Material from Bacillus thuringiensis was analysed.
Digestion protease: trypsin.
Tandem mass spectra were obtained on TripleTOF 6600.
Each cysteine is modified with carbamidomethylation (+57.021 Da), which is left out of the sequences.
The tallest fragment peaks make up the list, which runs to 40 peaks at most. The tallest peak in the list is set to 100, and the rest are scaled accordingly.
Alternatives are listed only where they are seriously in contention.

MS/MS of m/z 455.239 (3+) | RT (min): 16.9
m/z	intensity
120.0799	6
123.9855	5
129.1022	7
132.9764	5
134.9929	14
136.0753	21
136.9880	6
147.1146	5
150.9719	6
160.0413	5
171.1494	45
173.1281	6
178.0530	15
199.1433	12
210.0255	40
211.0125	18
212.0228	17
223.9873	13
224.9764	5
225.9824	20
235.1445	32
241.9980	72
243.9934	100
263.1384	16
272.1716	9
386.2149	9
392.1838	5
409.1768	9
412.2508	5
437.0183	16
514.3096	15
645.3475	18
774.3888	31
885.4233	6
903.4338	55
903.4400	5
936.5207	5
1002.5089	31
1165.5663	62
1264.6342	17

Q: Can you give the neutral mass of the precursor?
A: The m/z less the proton mass (1.00728), all multiplied by 3, is 1362.695 Da.

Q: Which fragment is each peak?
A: 272.1716 y2 +PR, 386.2149 y3 +N, 514.3096 y4 +K, 645.3475 y5 +M, 774.3888 y6 +E, 903.4338 y7 +E, 1002.5089 y8 +V, 1165.5663 y9 +Y, 1264.6342 y10 +V, 199.1433 b2 +VV, 885.4233 y7-H2O, 171.1494 a2, 235.1445 internal-VY-CO, 263.1384 internal-VY, 392.1838 internal-YVE, 136.0753 imm. Y

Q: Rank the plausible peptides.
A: VVYVEEMKNPR, probability 0.99

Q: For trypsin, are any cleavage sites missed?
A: Number missed: 1, directly after K8.